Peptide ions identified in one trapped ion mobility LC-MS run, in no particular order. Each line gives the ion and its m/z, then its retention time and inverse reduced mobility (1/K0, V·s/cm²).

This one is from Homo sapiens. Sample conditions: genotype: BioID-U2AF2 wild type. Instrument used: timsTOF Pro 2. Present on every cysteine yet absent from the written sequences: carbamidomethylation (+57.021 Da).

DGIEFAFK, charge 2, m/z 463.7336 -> 1/K0 0.805, RT 68.9 min
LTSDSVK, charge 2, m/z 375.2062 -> 1/K0 0.743, RT 14.1 min
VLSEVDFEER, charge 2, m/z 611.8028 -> 1/K0 0.952, RT 57.1 min
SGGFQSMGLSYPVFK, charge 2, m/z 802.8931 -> 1/K0 1.045, RT 80.8 min
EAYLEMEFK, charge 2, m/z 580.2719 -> 1/K0 0.955, RT 65.9 min
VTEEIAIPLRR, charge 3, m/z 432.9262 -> 1/K0 0.778, RT 56.5 min
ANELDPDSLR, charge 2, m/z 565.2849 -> 1/K0 0.914, RT 49.3 min
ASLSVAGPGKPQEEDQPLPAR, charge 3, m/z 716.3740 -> 1/K0 0.941, RT 50.9 min
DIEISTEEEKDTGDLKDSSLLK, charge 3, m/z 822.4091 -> 1/K0 1.052, RT 64.4 min
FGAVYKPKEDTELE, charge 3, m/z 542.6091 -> 1/K0 0.855, RT 49.7 min
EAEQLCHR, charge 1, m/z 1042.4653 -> 1/K0 1.264, RT 59.0 min
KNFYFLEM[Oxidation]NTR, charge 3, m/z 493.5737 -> 1/K0 0.813, RT 55.1 min
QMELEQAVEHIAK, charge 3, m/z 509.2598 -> 1/K0 0.841, RT 63.4 min
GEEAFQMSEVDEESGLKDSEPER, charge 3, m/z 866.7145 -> 1/K0 0.952, RT 60.5 min
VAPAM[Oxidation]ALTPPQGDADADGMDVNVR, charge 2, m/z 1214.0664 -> 1/K0 1.293, RT 66.6 min
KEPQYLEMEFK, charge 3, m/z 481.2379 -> 1/K0 0.799, RT 57.9 min
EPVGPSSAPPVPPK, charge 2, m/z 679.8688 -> 1/K0 0.977, RT 47.1 min
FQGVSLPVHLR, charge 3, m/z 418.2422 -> 1/K0 0.786, RT 65.8 min
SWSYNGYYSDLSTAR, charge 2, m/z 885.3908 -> 1/K0 1.112, RT 66.5 min
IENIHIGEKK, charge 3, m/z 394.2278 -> 1/K0 0.745, RT 39.6 min
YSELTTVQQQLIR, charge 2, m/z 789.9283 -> 1/K0 1.073, RT 67.5 min
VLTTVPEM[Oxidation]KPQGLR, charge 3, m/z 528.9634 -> 1/K0 0.845, RT 45.4 min
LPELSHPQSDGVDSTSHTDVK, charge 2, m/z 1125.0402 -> 1/K0 1.240, RT 43.6 min
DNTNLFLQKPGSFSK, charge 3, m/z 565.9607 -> 1/K0 0.828, RT 60.6 min
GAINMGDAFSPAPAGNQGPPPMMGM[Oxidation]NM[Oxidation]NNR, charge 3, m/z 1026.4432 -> 1/K0 1.022, RT 73.6 min
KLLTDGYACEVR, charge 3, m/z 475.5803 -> 1/K0 0.821, RT 47.2 min
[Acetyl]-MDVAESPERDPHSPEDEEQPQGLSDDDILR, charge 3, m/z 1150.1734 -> 1/K0 1.167, RT 72.8 min
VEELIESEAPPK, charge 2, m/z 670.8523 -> 1/K0 0.985, RT 51.9 min
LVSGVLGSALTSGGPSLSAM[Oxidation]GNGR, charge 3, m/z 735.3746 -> 1/K0 1.010, RT 78.0 min
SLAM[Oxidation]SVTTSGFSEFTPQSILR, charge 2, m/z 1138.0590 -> 1/K0 1.253, RT 89.6 min
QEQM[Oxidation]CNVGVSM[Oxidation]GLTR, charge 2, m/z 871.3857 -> 1/K0 1.091, RT 41.7 min
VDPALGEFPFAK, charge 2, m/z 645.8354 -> 1/K0 0.940, RT 77.3 min
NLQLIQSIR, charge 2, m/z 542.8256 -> 1/K0 0.895, RT 63.1 min
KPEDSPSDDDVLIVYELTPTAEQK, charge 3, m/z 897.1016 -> 1/K0 0.995, RT 81.1 min
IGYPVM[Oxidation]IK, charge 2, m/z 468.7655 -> 1/K0 0.846, RT 54.9 min
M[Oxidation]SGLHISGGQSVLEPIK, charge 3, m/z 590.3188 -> 1/K0 0.920, RT 60.0 min
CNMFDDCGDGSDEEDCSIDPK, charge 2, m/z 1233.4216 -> 1/K0 1.271, RT 59.1 min
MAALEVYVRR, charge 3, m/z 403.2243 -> 1/K0 0.740, RT 52.5 min
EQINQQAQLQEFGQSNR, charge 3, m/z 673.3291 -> 1/K0 0.939, RT 53.9 min
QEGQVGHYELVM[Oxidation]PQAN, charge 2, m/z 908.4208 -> 1/K0 1.112, RT 54.1 min
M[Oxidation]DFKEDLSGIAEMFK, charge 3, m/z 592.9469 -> 1/K0 0.871, RT 88.8 min
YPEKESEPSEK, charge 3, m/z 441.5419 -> 1/K0 0.776, RT 28.7 min
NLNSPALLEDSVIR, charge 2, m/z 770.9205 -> 1/K0 1.070, RT 74.5 min
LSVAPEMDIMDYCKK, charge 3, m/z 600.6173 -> 1/K0 0.853, RT 70.8 min
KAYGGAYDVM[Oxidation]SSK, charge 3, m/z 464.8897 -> 1/K0 0.809, RT 31.2 min
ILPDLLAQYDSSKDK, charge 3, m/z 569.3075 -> 1/K0 0.903, RT 69.9 min
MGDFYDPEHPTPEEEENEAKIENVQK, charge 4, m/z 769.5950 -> 1/K0 1.024, RT 59.2 min
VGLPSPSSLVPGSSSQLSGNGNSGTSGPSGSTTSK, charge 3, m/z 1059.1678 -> 1/K0 1.039, RT 75.9 min
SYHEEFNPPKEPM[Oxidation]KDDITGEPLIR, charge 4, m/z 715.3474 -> 1/K0 0.973, RT 57.9 min
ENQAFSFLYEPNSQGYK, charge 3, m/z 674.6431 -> 1/K0 0.899, RT 76.6 min
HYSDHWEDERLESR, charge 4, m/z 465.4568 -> 1/K0 0.815, RT 34.6 min
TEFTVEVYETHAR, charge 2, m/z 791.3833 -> 1/K0 1.099, RT 54.9 min
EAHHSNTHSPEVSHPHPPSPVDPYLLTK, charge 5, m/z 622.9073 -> 1/K0 0.951, RT 48.9 min
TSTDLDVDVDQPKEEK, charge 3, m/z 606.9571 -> 1/K0 0.918, RT 44.5 min
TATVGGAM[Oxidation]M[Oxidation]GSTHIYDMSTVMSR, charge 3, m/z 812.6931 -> 1/K0 1.095, RT 60.3 min
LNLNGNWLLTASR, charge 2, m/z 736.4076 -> 1/K0 1.032, RT 80.8 min
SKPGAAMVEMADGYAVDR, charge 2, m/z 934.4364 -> 1/K0 1.137, RT 59.0 min
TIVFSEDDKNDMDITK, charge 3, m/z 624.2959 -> 1/K0 0.878, RT 58.5 min
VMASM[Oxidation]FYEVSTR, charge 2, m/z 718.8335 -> 1/K0 1.010, RT 58.4 min
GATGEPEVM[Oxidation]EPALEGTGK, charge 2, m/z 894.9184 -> 1/K0 1.092, RT 52.4 min